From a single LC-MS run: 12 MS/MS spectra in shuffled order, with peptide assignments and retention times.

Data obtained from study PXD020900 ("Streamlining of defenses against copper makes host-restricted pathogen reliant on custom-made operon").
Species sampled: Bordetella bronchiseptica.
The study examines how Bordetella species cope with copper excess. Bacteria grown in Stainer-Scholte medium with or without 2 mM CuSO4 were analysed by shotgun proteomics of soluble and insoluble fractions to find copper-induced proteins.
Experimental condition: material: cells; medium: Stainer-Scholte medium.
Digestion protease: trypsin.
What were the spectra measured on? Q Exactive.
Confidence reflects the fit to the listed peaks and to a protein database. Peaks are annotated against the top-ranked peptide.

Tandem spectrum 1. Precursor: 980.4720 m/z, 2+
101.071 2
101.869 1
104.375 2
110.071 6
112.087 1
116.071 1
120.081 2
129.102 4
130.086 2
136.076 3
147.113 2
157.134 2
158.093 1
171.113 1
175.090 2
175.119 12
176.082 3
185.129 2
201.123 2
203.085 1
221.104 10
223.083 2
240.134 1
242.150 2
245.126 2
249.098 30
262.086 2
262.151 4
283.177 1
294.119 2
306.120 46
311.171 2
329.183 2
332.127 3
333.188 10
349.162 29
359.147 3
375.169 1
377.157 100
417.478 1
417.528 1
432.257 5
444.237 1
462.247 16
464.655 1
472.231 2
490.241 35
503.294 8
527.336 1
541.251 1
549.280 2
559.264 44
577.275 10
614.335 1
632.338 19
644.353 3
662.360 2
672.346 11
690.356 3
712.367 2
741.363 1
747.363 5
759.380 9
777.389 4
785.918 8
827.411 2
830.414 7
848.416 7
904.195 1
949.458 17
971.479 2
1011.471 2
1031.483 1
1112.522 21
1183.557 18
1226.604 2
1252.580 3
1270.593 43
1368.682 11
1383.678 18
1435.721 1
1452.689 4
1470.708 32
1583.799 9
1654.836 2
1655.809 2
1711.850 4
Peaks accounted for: y1+ at 175.119; y2+ at 262.151; y3+ at 333.188; y4+ at 432.257; y5+ at 503.294; y6+ at 632.338; y7+ at 747.363; y9+ at 949.458; y11+ at 1183.557; y12+ at 1270.593; y13+ at 1383.678; y14+ at 1470.708; y15+ at 1583.799; y16+ at 1654.836; y17+ at 1711.850; b2+ at 249.098; b3+ at 306.120; b4+ at 377.157; b5+ at 490.241; b6+ at 577.275; b7+ at 690.356; b8+ at 777.389; y1-NH3+ at 158.093; y2-NH3+ at 245.126; y12-H2O+ at 1252.580; y14-H2O+ at 1452.689; b4-H2O+ at 359.147; b5-H2O+ at 472.231; b6-H2O+ at 559.264; b7-H2O+ at 672.346; b8-H2O+ at 759.380; b9-H2O+ at 830.414; a2+ at 221.104; a4+ at 349.162; a5+ at 462.247; a6+ at 549.280; a7+ at 662.360; internal AL-CO at 157.134; internal AV at 171.113; internal AL at 185.129; internal LS at 201.123; internal GAL at 242.150; internal GALS at 329.183; imm(Q) at 101.071; imm(H) at 110.071; imm(R-NH3) at 112.087; imm(Y) at 136.076
Sequence: (pyro)-QHGALSLSAYTTDEAVASR (0.99)
RT: 164.0 min

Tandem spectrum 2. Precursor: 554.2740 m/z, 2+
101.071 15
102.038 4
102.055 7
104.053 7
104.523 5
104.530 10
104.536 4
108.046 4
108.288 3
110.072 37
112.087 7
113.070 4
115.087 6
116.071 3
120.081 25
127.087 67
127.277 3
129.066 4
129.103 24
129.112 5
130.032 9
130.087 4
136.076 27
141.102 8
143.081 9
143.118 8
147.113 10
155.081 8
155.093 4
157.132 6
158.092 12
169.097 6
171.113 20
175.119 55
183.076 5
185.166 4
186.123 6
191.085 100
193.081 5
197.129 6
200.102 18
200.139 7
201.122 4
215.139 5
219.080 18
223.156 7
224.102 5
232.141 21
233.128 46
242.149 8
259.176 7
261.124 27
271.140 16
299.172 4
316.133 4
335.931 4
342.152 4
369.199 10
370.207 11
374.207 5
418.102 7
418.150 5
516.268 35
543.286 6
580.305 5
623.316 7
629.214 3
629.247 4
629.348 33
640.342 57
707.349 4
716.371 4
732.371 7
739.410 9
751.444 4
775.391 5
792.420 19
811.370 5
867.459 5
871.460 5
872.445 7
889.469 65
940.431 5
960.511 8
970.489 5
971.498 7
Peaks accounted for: y1+ at 175.119; y3+ at 369.199; y4+ at 516.268; y5+ at 629.348; y6+ at 792.420; y7+ at 889.469; y8+ at 960.511; b2+ at 219.080; b3+ at 316.133; y1-NH3+ at 158.092; y6-NH3+ at 775.391; y7-NH3+ at 872.445; b2-CH4SO+ at 155.081; b7-CH4SO+ at 732.371; a2+ at 191.085; internal AP-CO at 141.102; internal AP at 169.097; internal PY-CO at 233.128; internal PY at 261.124; internal PYI at 374.207; imm(M) at 104.053; imm(H) at 110.072; imm(R-NH3) at 112.087; imm(F) at 120.081; imm(Y) at 136.076
Sequence: M(ox)APYIFGHR (0.99)
Looks chimeric with: VAAQVPPVDGR (2+, m/z 554.81): b2+ at 171.113; y2+ at 232.141; b3+ at 242.149; b4+ at 370.207; y5+ at 543.286; y6+ at 640.342; y7+ at 739.410
RT: 82.3 min

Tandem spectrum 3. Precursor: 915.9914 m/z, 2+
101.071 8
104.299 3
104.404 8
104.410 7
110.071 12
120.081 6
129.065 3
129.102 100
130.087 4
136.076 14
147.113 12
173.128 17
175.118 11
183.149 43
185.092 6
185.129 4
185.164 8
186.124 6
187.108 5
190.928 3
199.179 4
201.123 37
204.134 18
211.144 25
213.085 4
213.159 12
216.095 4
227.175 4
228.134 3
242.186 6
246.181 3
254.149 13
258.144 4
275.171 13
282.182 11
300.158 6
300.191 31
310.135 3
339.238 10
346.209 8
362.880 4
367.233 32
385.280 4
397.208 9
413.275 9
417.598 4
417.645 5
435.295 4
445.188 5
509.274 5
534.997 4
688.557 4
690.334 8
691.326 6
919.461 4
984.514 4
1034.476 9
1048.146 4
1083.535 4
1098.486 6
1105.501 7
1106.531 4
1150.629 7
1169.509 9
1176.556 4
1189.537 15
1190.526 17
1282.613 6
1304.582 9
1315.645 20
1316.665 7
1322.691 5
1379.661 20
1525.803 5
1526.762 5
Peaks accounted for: y1+ at 147.113; y2+ at 204.134; y3+ at 275.171; y4+ at 346.209; y5+ at 509.274; y10+ at 1098.486; y12+ at 1282.613; y13+ at 1379.661; y13++ at 690.334; b2+ at 242.186; b3+ at 339.238; y1-H2O+ at 129.102; y1-NH3+ at 130.087; y2-H2O+ at 186.124; y2-NH3+ at 187.108; y3-NH3+ at 258.144; y9-CH4SO+ at 919.461; y15-CH4SO+ at 1525.803; b4-NH3+ at 435.295; imm(Q) at 101.071; imm(Y) at 136.076
Sequence: IKPLPLADM(ox)AQQYAAGK (0.99)
RT: 133.7 min

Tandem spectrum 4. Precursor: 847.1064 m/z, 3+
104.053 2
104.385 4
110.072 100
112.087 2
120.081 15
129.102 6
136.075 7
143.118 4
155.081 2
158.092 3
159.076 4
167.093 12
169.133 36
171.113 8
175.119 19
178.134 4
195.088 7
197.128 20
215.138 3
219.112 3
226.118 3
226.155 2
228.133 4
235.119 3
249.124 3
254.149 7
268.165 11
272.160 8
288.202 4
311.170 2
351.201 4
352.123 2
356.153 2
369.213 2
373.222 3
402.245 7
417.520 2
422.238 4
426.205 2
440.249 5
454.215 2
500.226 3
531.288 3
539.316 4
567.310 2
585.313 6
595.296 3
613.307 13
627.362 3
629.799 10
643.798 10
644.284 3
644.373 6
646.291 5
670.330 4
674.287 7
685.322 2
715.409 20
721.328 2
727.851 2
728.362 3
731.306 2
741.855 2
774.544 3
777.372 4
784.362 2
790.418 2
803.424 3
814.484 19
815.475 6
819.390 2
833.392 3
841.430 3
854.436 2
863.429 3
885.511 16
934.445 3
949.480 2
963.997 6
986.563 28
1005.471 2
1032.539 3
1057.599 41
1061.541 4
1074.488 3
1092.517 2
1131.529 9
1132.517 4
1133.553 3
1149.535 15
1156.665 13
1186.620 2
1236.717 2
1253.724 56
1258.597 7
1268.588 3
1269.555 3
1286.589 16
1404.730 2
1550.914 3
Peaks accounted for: y1+ at 175.119; y2+ at 288.202; y3+ at 402.245; y4+ at 531.288; y5+ at 644.373; y6+ at 715.409; y7+ at 814.484; y8+ at 885.511; y9+ at 986.563; y10+ at 1057.599; y11+ at 1156.665; y12+ at 1253.724; y12++ at 627.362; y19++ at 963.997; y20++ at 1032.539; b2+ at 171.113; b3+ at 272.160; b6+ at 613.307; b7+ at 670.330; b8+ at 833.392; b9+ at 934.445; b10+ at 1005.471; b11+ at 1092.517; b12+ at 1149.535; b13+ at 1286.589; b13++ at 643.798; b15++ at 741.855; b16++ at 777.372; b18++ at 863.429; y1-NH3+ at 158.092; b3-H2O+ at 254.149; b6-H2O+ at 595.296; b11-H2O+ at 1074.488; b12-H2O+ at 1131.529; b13-H2O+ at 1268.588; a2+ at 143.118; a6+ at 585.313; a13+ at 1258.597; prec-NH3+++ at 841.430; internal GT at 159.076; internal GH-CO at 167.093; internal PV-CO at 169.133; internal GH at 195.088; internal PV at 197.128; internal NL at 228.133; internal HP at 235.119; internal TF at 249.124; internal PVA at 268.165; internal PVAT at 369.213; internal PVATA at 440.249; internal PVATAV at 539.316; imm(H) at 110.072; imm(R-NH3) at 112.087; imm(F) at 120.081; imm(Y) at 136.075
Sequence: LGTFGHGYTASGHPVATAVALENLR (0.99)
RT: 154.4 min

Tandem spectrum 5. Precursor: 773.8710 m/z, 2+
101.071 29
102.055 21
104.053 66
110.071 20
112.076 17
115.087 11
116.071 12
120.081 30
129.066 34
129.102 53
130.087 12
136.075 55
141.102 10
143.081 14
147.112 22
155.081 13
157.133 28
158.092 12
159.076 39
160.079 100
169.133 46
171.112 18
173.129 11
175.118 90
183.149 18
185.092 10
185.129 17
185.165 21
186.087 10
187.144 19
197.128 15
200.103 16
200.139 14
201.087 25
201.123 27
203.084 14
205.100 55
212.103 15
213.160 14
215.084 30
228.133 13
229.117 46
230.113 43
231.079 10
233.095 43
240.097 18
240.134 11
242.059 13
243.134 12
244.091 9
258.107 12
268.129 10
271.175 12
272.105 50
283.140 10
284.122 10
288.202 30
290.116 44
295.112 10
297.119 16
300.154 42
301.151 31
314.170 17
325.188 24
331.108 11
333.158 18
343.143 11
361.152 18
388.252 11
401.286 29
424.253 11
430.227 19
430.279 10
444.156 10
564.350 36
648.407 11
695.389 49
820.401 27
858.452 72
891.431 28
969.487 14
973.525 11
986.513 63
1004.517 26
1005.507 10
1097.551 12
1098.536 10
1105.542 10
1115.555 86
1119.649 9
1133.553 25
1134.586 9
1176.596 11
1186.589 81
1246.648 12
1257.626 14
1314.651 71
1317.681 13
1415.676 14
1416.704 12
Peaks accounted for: y1+ at 175.118; y2+ at 288.202; y3+ at 401.286; y4+ at 564.350; y5+ at 695.389; y6+ at 858.452; y7+ at 986.513; y8+ at 1115.555; y9+ at 1186.589; y10+ at 1257.626; y11+ at 1314.651; b2+ at 233.095; b3+ at 290.116; b4+ at 361.152; y1-NH3+ at 158.092; y2-NH3+ at 271.175; y7-NH3+ at 969.487; y8-H2O+ at 1097.551; y8-NH3+ at 1098.536; b2-H2O+ at 215.084; b3-H2O+ at 272.105; b4-H2O+ at 343.143; a2+ at 205.100; a4+ at 333.158; internal AA-CO at 115.087; internal GA at 129.066; internal AA at 143.081; internal TG at 159.076; internal GAA at 200.103; internal AE at 201.087; internal TGA-H2O at 212.103; internal TGA at 230.113; internal EQ-H2O at 240.097; internal EQ at 258.107; internal YM at 295.112; internal TGAA at 301.151; imm(Q) at 101.071; imm(E) at 102.055; imm(M) at 104.053; imm(Y) at 136.075
Sequence: MTGAAEQYMYILR (0.99)
RT: 184.1 min

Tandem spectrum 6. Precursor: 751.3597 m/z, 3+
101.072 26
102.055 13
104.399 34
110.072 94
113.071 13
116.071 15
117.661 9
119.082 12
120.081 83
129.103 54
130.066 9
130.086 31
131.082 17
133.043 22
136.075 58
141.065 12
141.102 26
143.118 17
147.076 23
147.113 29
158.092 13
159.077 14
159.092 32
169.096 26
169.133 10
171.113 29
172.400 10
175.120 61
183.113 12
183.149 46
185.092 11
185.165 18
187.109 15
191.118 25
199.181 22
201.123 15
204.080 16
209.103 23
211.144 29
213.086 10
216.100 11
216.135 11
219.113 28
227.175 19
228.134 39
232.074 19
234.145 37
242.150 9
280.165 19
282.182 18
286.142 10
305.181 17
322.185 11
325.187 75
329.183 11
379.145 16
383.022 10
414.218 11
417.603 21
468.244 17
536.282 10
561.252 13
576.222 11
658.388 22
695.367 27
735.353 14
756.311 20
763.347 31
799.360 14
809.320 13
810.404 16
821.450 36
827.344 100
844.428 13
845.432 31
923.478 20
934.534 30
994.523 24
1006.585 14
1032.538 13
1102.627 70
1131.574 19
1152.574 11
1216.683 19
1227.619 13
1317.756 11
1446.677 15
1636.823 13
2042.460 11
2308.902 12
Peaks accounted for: y1+ at 147.113; y2+ at 234.145; y3+ at 305.181; y4+ at 468.244; y6+ at 695.367; y7+ at 810.404; y8+ at 923.478; y9+ at 994.523; y10+ at 1131.574; y13+ at 1446.677; b2+ at 171.113; b3+ at 228.134; b4+ at 329.183; y1-H2O+ at 129.103; y1-NH3+ at 130.086; y2-H2O+ at 216.135; a2+ at 143.118; internal GGT at 216.100; internal HAL at 322.185; internal C(cam)AF at 379.145; imm(Q) at 101.072; imm(E) at 102.055; imm(H) at 110.072; imm(F) at 120.081; imm(C(cam)) at 133.043; imm(Y) at 136.075
Sequence: LGGTC(cam)AFVDAEHALDVQYASK (0.99)
Looks chimeric with: HAM(ox)ANTGGAPLNPALYLQLER (3+, m/z 751.72): y1+ at 175.120; b2+ at 209.103; y5+ at 658.388; b8+ at 756.311; y6+ at 821.450; b9+ at 827.344; y7+ at 934.534; y9+ at 1102.627
RT: 183.1 min

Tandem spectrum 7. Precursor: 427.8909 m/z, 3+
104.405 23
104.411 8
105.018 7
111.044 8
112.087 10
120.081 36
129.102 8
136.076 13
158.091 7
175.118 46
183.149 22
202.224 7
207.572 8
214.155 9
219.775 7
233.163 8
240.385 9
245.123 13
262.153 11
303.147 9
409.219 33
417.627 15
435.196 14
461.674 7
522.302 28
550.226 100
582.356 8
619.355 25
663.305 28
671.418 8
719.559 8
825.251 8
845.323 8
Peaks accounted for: y1+ at 175.118; y2+ at 262.153; y3+ at 409.219; y4+ at 522.302; y5+ at 619.355; b3+ at 435.196; b4+ at 550.226; b5+ at 663.305; y1-NH3+ at 158.091; y2-NH3+ at 245.123; b2-NH3+ at 303.147; imm(R-NH3) at 112.087; imm(F) at 120.081; imm(Y) at 136.076
Sequence: YRDDIPLFSR (0.99)
RT: 131.4 min

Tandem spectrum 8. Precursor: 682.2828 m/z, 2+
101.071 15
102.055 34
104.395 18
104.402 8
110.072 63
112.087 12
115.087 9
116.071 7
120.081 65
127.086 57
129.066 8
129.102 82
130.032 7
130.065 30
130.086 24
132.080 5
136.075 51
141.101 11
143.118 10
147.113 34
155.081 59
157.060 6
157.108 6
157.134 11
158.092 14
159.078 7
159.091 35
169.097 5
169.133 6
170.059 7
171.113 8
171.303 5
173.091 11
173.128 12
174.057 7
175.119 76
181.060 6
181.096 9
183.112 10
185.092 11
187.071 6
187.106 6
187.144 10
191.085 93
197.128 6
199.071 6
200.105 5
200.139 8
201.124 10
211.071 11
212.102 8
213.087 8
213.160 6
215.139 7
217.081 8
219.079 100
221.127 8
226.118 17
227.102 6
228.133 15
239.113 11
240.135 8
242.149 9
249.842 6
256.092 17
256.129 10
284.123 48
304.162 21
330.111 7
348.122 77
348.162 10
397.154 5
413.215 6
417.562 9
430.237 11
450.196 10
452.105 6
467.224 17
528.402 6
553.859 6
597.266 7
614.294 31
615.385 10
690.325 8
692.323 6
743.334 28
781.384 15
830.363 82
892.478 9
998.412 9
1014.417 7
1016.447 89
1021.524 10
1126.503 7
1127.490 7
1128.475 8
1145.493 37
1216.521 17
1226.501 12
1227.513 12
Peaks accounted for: y1+ at 175.119; y2+ at 304.162; y3+ at 467.224; y4+ at 614.294; y5+ at 743.334; y6+ at 830.363; y7+ at 1016.447; y8+ at 1145.493; y9+ at 1216.521; b2+ at 219.079; b3+ at 348.122; y1-H2O+ at 157.108; y1-NH3+ at 158.092; y3-NH3+ at 450.196; y4-NH3+ at 597.266; b2-CH4SO+ at 155.081; b3-CH4SO+ at 284.123; b3-H2O+ at 330.111; a2+ at 191.085; internal SE-H2O at 199.071; internal SE at 217.081; imm(E) at 102.055; imm(R-NH3) at 112.087; imm(F) at 120.081; imm(Y) at 136.075; imm(W) at 159.091
Sequence: M(ox)AEWSEFYER (0.99)
RT: 141.5 min

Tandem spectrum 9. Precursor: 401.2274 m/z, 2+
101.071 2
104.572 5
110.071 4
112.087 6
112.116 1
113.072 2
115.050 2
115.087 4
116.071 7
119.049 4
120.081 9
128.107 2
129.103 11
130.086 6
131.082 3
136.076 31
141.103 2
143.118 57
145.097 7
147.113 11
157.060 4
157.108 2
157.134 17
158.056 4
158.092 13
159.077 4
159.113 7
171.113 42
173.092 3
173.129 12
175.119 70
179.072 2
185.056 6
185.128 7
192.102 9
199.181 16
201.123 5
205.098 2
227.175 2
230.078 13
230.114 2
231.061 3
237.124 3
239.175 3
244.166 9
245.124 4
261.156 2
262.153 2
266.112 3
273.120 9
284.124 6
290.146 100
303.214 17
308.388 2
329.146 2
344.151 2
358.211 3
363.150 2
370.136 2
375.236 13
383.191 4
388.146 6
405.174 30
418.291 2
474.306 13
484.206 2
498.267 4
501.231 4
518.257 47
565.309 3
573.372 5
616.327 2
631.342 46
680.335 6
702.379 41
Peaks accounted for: y1+ at 175.119; y2+ at 290.146; y3+ at 405.174; y4+ at 518.257; y5+ at 631.342; y6+ at 702.379; b2+ at 171.113; y1-H2O+ at 157.108; y1-NH3+ at 158.092; y2-NH3+ at 273.120; y3-NH3+ at 388.146; y4-NH3+ at 501.231; a2+ at 143.118; internal AI-CO at 157.134; internal AI at 185.128; internal II-CO at 199.181; internal II at 227.175; internal DD at 231.061; imm(R-NH3) at 112.087
Sequence: VAIIDDR (0.99)
RT: 72.5 min

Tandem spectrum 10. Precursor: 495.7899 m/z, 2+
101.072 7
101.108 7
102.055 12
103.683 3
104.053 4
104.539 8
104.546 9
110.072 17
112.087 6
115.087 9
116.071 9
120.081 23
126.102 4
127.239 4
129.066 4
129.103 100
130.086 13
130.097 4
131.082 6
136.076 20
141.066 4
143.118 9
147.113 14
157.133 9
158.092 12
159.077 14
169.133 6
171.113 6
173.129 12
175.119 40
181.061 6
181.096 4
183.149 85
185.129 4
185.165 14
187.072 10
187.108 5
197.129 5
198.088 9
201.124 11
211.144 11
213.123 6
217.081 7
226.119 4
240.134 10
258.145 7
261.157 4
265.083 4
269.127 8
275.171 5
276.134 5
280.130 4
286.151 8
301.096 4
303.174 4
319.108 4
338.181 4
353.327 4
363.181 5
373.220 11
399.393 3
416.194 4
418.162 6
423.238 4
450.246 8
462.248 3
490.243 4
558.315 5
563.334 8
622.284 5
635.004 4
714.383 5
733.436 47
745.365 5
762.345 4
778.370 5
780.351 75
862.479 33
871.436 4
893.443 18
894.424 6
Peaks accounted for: y1+ at 175.119; y2+ at 303.174; y3+ at 450.246; y4+ at 563.334; y6+ at 733.436; y7+ at 862.479; b2+ at 258.145; y1-NH3+ at 158.092; y2-NH3+ at 286.151; b2-H2O+ at 240.134; a1+ at 101.108; imm(Q) at 101.072; imm(E) at 102.055; imm(R-NH3) at 112.087; imm(F) at 120.081
Sequence: KEGLLFQR (0.99)
RT: 74.0 min

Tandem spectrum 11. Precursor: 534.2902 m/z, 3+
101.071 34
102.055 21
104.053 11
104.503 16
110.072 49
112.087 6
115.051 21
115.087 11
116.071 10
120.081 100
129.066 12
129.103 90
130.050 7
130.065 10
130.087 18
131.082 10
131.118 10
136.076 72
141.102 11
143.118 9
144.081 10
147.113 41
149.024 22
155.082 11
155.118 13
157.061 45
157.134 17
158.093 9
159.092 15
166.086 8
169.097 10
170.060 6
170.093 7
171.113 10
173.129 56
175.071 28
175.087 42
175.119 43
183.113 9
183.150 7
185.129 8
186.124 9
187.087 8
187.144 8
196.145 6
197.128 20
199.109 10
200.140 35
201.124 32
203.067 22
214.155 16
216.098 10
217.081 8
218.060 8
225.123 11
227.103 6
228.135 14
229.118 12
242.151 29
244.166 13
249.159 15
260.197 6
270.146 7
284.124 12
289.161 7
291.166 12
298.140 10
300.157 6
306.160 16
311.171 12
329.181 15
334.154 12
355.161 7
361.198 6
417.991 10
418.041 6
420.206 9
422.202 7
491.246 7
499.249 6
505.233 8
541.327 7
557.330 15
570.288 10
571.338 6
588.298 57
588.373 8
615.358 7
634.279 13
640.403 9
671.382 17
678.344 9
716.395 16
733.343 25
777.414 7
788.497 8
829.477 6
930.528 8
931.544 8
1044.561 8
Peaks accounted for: y1+ at 147.113; y3+ at 291.166; y4+ at 420.206; y5+ at 491.246; y6+ at 588.298; y7+ at 716.395; y8+ at 829.477; y9+ at 930.528; y10+ at 1044.561; b2+ at 203.067; y1-H2O+ at 129.103; y1-NH3+ at 130.087; y6-H2O+ at 570.288; b3-H2O+ at 298.140; a2+ at 175.071; imm(Q) at 101.071; imm(E) at 102.055
Sequence: SDIQLNTLKPAEGSK (0.99)
RT: 95.5 min

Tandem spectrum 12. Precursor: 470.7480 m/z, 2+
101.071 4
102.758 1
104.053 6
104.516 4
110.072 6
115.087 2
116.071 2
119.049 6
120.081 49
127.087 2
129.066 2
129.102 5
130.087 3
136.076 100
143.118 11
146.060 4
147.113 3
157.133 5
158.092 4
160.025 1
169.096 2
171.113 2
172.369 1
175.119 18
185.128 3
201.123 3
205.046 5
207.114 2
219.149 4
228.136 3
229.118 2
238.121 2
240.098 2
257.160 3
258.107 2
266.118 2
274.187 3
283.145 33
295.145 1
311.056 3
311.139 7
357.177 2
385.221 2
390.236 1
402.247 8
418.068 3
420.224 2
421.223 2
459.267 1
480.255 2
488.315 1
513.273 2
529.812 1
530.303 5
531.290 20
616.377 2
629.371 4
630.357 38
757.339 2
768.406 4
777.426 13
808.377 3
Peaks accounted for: y1+ at 175.119; y2+ at 274.187; y3+ at 402.247; y4+ at 531.290; y5+ at 630.357; y6+ at 777.426; b2+ at 311.139; y1-NH3+ at 158.092; y2-NH3+ at 257.160; y3-NH3+ at 385.221; y4-H2O+ at 513.273; a2+ at 283.145; internal VE-CO at 201.123; internal QV at 228.136; internal VE at 229.118; internal EQ-H2O at 240.098; internal EQ at 258.107; internal VEQ at 357.177; imm(Q) at 101.071; imm(F) at 120.081; imm(Y) at 136.076
Sequence: YFVEQVR (0.99)
RT: 88.2 min